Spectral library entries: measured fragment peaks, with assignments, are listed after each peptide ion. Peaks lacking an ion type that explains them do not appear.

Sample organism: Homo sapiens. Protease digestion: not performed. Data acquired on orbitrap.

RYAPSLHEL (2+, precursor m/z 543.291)
86.097;90 Imm-L/I
102.055;13 Imm-E
110.071;990 Imm-H
136.076;13 Imm-Y
239.113;21 int HE-CO
243.134;112 y2-H2O
249.098;20 int HE-H2O
267.108;76 int HE
391.210;16 b3
398.202;89 y3
404.708;10 b7-NH3 2+
557.285;17 b5-H2O
575.292;123 b5
660.383;354 a6
671.349;17 b6-NH3
688.379;1000 b6
825.435;516 b7
926.483;62 a8
954.479;312 b8
Chance of being right: 0.99

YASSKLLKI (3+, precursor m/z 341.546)
84.081;121 Imm-K-NH3
86.097;324 Imm-L/I
131.082;45 int AS-CO
132.102;88 y1
136.075;1000 Imm-Y
159.076;42 int AS
198.124;22 int SK-H2O
207.113;134 a2
216.134;45 int SK
235.108;32 b2
242.186;37 y2-H2O
260.197;77 y2
351.250;20 y6 2+
355.272;23 y3-H2O
373.281;38 y3
394.765;50 y7 2+
416.254;41 int SSKL
442.303;25 int SKLL
486.365;32 y4
701.494;36 y6
859.561;64 y8
Chance of being right: 0.99

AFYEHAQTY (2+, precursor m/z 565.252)
110.071;246 Imm-H
120.081;998 Imm-F
136.076;678 Imm-Y
182.081;415 y1
191.117;1000 a2
200.103;39 int AQ
209.103;124 int HA
219.112;182 b2
265.119;41 y2-H2O
267.107;34 int EH
283.128;224 y2
337.161;70 int HAQ
430.171;260 int YEH
501.209;186 int YEHA
601.268;52 y5-H2O
619.282;140 y5
648.274;128 b5
691.315;41 a6
719.307;202 b6
730.320;97 y6-H2O
847.371;184 b7
893.385;37 y7-H2O
894.369;88 y7-NH3
911.382;182 y7
Chance of being right: 0.99

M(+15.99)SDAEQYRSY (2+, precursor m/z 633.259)
136.075;763 Imm-Y
171.077;127 b2-CH4SO
182.081;323 y1
207.079;210 a2
235.075;330 b2
350.102;339 b3
425.214;226 y3
588.274;551 y4
716.328;386 y5
845.380;1000 y6
916.410;847 y7
1031.441;772 y8
1118.474;535 y9
Chance of being right: 0.99

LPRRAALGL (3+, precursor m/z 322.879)
70.066;326 Imm-P
86.097;1000 Imm-L/I
132.101;144 y1
189.123;33 y2
262.177;42 b4 2+
297.694;37 b5 2+
427.272;45 y8 2+
637.422;210 a6
648.393;50 b6-NH3
665.420;186 b6
750.508;607 a7
778.503;94 b7
807.529;758 a8
835.523;846 b8
Chance of being right: 0.90
Runners-up: RLRPAALGL (0.05)

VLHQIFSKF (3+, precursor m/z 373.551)
84.081;326 Imm-K-NH3
86.097;1000 Imm-L/I
110.072;463 Imm-H
120.081;926 Imm-F
166.086;198 y1
185.165;117 a2
294.181;216 y2
350.218;261 b3
363.201;106 y3-H2O
379.207;465 int LHQ
381.208;256 y3
478.277;129 b4
528.281;210 y4
752.398;144 y6-NH3
769.422;108 y6
906.483;350 y7
1019.562;197 y8
Chance of being right: 0.99